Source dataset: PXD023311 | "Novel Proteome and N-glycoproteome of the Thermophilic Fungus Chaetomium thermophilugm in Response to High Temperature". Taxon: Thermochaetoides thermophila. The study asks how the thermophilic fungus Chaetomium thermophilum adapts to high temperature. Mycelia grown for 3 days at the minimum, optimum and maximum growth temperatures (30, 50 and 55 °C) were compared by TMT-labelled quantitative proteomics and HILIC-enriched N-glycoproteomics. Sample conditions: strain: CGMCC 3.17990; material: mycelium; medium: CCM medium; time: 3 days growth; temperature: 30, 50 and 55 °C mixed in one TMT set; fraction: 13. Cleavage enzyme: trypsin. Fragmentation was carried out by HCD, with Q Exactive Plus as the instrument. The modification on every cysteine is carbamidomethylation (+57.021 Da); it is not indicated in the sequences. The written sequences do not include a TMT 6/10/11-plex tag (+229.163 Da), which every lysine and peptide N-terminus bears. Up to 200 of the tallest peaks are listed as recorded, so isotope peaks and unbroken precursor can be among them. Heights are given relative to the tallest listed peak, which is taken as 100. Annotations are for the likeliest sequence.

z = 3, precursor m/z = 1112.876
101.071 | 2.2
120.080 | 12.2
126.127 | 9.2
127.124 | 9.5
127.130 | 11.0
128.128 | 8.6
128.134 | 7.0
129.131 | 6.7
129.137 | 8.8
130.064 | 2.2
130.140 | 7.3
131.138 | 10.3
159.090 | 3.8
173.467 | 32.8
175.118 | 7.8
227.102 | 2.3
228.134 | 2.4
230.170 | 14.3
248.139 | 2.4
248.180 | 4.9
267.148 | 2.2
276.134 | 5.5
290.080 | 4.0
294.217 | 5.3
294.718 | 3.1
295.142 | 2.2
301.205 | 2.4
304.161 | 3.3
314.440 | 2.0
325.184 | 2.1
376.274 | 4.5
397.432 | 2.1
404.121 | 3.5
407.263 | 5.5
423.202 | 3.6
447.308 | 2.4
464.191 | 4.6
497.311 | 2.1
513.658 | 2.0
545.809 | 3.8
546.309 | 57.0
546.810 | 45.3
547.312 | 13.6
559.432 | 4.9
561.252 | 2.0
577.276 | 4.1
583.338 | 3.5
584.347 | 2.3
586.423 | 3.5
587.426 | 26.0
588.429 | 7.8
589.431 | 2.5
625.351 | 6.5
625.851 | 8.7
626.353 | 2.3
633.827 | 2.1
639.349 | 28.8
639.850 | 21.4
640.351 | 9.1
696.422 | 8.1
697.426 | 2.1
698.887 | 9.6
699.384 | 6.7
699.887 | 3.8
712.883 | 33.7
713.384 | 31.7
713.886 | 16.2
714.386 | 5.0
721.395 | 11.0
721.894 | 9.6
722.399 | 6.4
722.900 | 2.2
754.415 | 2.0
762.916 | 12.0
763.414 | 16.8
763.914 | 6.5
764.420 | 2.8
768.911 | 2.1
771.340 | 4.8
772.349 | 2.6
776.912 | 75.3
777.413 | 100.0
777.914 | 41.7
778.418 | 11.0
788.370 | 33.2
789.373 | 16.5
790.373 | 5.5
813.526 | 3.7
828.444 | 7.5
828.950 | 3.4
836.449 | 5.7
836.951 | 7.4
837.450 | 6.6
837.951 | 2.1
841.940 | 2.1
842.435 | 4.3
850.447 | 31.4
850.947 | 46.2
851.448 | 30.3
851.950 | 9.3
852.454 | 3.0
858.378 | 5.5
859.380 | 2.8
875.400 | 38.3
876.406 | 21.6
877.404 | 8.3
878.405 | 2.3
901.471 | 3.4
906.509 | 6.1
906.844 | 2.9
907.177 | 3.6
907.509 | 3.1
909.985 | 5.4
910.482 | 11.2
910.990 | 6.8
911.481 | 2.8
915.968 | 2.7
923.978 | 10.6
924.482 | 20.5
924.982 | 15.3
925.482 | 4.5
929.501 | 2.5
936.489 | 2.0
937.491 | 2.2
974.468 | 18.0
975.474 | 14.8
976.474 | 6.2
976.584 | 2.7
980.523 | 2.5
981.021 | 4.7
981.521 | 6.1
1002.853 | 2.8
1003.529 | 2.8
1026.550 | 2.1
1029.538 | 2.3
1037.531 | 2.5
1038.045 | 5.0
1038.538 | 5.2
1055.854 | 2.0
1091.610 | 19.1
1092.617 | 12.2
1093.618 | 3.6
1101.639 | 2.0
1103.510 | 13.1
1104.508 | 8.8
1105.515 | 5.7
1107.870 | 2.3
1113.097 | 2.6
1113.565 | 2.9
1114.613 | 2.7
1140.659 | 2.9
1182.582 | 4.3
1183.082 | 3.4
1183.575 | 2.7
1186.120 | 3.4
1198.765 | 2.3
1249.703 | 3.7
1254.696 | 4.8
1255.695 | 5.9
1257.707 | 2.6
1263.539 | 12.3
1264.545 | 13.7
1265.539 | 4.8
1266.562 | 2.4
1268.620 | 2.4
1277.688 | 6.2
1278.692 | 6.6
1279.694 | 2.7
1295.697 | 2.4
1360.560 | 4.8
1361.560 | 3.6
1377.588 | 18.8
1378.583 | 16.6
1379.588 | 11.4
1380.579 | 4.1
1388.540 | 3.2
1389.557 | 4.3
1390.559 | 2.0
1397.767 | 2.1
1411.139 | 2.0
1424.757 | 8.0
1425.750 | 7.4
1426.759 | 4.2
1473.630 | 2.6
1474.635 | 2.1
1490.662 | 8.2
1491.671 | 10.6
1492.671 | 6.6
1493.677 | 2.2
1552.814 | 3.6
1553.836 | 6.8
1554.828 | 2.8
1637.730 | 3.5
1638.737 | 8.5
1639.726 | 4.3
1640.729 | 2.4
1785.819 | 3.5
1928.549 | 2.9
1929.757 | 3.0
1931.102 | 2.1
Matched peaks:
ion	m/z
y(1) +R	175.118
y(2) +E	304.161
y(3) +C	464.191
y(4) +L	577.276
y(6) +PN	788.370
y(7) +S	875.400
y(8) +V	974.468
y(9) +E	1103.510
y(10) +C	1263.539
y(11) +N	1377.588
y(12) +L	1490.662
y(13) +F	1637.730
b(1) +K	587.426
b(1)(2+)	294.217
b(3) +PE	813.526
b(3)(2+)	407.263
b(4) +Y	976.584
b(5) +D	1091.610
b(5)(2+)	546.309
b(6) +W	1277.688
b(6)(2+)	639.349
b(7) +F	1424.757
b(7)(2+)	712.883
b(8) +Q	1552.814
b(8)(2+)	776.912
b(9)(2+) +F	850.447
b(10)(2+) +F	923.978
b(11)(2+) +L	980.523
y(6)-17	771.340
y(7)-17	858.378
y(11)-17	1360.560
y(12)-17	1473.630
b(9)-17(2+)	841.940
a(1)	559.432
int. PE	227.102
int. LN	228.134
int. FQ-28	248.139
int. FF-28	267.148
int. FQ	276.134
int. CE	290.080
int. FF	295.142
int. PNL	325.184
int. NCE	404.121
int. FQF	423.202
immonium Q	101.071
immonium F	120.080
immonium W	159.090
intact tag	230.170
reporter ion	126.127
reporter ion	127.124
reporter ion	127.130
reporter ion	128.128
reporter ion	128.134
reporter ion	129.131
reporter ion	129.137
reporter ion	130.140
reporter ion	131.138
b(1)(2+)+i	294.718
b(5)(2+)+i	546.810
b(5)(2+)+2i	547.312
b(1)+i	588.429
b(1)+2i	589.431
b(6)(2+)+i	639.850
b(6)(2+)+2i	640.351
b(7)(2+)+i	713.384
b(7)(2+)+2i	713.886
b(7)(2+)+3i	714.386
y(6)-17+i	772.349
b(8)(2+)+i	777.413
b(8)(2+)+2i	777.914
b(8)(2+)+3i	778.418
y(6)+i	789.373
y(6)+2i	790.373
b(9)(2+)+i	850.947
b(9)(2+)+2i	851.448
b(9)(2+)+3i	851.950
y(7)-17+i	859.380
y(7)+i	876.406
y(7)+2i	877.404
y(7)+3i	878.405
b(10)(2+)+i	924.482
b(10)(2+)+2i	924.982
b(10)(2+)+3i	925.482
y(8)+i	975.474
y(8)+2i	976.474
b(11)(2+)+i	981.021
b(11)(2+)+2i	981.521
b(5)+i	1092.617
b(5)+2i	1093.618
y(9)+i	1104.508
y(9)+2i	1105.515
y(10)+i	1264.545
y(10)+2i	1265.539
b(6)+i	1278.692
b(6)+2i	1279.694
y(11)-17+i	1361.560
y(11)+i	1378.583
y(11)+2i	1379.588
b(7)+i	1425.750
b(7)+2i	1426.759
y(12)-17+i	1474.635
y(12)+i	1491.671
y(12)+2i	1492.671
y(12)+3i	1493.677
Top hit: KPEYDWFQFFLNCEVSPNLCER
Estimated confidence: 99%
Formula: C147[13C]8H224N34[15N]2O42S2 | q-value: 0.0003 | Protein match: Actin cytoskeleton-regulatory complex protein SLA1 (CTHT_0003190, G0RZJ6) | Protein positions: 685-706 | Organism: Chaetomium thermophilum | Measured neutral mass: 3335.606 Da